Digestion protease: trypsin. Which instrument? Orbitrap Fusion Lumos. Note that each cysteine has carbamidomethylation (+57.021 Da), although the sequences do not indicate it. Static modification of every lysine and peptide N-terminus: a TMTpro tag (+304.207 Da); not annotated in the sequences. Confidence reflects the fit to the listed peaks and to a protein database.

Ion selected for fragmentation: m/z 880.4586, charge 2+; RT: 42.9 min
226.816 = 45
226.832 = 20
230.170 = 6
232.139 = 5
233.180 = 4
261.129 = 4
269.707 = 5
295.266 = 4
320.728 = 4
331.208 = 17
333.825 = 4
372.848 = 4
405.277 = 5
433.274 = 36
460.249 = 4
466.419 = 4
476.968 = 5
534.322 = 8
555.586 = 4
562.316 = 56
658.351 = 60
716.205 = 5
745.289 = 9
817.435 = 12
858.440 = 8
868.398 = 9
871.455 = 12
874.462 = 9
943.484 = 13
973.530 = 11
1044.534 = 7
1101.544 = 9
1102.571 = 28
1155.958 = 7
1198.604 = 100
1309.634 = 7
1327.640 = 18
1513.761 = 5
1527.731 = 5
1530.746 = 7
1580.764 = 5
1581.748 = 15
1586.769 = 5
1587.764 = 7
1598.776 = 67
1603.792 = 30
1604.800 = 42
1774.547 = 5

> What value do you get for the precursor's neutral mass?
From (m/z − 1.00728) × 2 we get 1758.903 Da.

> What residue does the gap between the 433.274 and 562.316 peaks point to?
The gap is 129.042, which matches glutamate (E), residue mass 129.043.

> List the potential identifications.
QEPGTGVEPTEVGR (very strong, 99%)

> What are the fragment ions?
y2 = 232.139 | y3 = 331.208 | y4 = 460.249 | y6 = 658.351 | y9 = 943.484 | y10 = 1044.534 | y11 = 1101.544 | y12 = 1198.604 | y13 = 1327.640 | b1 = 433.274 | b2 = 562.316 | b5 = 817.435 | b6 = 874.462 | b7 = 973.530 | b8 = 1102.571 | y13-18 = 1309.634 | a1 = 405.277 | a2 = 534.322 | parent-18^2+ = 871.455

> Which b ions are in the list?
b1, b2, b5, b6, b7 and b8.

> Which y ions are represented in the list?
y2, y3, y4, y6, y9, y10, y11, y12 and y13.

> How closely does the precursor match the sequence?
Referenced to the computed m/z of 880.4609, the error is -2.6 ppm.